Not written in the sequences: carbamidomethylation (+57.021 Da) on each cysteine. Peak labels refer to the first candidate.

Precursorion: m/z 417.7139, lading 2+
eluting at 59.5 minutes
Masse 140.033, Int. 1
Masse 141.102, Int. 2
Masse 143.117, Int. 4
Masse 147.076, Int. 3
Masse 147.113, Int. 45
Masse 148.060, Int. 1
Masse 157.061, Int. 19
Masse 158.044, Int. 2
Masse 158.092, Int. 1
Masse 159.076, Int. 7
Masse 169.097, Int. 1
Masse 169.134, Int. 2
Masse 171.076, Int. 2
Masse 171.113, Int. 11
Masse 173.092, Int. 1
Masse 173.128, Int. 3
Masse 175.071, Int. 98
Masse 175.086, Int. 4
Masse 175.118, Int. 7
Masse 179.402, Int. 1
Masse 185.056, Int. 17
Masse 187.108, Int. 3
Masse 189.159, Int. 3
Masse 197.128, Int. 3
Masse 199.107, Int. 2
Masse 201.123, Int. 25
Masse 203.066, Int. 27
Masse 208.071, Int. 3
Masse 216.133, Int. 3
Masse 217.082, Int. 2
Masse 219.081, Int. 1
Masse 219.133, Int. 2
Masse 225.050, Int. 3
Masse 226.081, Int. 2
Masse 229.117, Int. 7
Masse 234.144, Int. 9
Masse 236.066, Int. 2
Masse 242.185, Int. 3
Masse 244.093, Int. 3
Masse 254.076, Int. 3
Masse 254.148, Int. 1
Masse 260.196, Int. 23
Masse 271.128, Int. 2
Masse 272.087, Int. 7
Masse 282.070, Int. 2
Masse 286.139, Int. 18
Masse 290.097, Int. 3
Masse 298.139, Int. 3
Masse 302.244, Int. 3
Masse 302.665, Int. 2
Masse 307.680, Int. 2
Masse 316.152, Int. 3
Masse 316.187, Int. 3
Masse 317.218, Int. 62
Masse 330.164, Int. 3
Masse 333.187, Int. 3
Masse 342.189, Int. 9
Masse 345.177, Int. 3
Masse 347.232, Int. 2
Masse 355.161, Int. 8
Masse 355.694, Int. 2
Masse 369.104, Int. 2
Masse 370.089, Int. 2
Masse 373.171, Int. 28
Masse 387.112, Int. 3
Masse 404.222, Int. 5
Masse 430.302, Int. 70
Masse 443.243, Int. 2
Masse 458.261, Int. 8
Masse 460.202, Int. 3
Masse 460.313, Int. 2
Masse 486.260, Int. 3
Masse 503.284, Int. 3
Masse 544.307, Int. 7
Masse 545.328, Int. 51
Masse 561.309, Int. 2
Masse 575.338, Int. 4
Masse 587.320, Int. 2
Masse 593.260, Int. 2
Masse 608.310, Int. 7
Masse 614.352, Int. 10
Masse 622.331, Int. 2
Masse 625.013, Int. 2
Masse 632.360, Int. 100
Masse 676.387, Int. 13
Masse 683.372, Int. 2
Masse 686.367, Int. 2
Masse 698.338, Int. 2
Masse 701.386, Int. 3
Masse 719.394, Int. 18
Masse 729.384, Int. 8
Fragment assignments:
147.113: y1 +K
260.196: y2 +L
317.218: y3 +G
430.302: y4 +L
545.328: y5 +D
632.360: y6 +S
719.394: y7 +S
203.066: b2 +DS
290.097: b3 +S
242.185: y2-H2O
614.352: y6-H2O
307.680: y6-H2O^2
701.386: y7-H2O
185.056: b2-H2O
272.087: b3-H2O
387.112: b4-H2O
175.071: a2
143.117: LG-CO internal
171.113: LG internal
201.123: DL-CO internal
229.117: DL internal
286.139: DLG internal
298.139: SDL-H2O internal
316.152: SDL internal
373.171: SDLG internal
Peptide candidates:
* DSSDLGLK (prob. 99%)
Elemental formula: C34H59N9O15 | Monoisotopic mass: 833.4131 Da | Mass error: +0.2 ppm | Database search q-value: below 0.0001 | Measured neutral mass: 833.413 Da

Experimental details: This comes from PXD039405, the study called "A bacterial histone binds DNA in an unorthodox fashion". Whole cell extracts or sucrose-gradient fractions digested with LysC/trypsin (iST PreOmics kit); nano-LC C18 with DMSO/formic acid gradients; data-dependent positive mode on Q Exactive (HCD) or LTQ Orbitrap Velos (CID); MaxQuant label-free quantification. Enzyme used for proteolysis: trypsin. The fragments were produced by HCD.